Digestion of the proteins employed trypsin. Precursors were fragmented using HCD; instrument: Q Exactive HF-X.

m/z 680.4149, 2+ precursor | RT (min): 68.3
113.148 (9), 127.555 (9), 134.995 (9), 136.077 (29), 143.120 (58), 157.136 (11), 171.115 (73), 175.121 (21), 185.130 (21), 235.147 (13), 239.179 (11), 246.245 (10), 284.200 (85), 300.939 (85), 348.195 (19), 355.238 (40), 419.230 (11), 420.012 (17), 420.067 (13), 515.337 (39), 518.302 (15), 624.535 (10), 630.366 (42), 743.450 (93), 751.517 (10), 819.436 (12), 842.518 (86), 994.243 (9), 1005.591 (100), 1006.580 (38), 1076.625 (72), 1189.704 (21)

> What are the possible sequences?
AVLAYVLDNILR
Conf.: confident

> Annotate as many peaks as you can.
136.077: Imm-Y, 143.120: a2, 157.136: internal LA-CO, 171.115: b2, 175.121: y1, 185.130: internal LA, 284.200: b3, 348.195: internal LAY, 355.238: b4, 515.337: y4, 518.302: b5, 630.366: y5, 743.450: y6, 842.518: y7, 1005.591: y8, 1076.625: y9, 1189.704: y10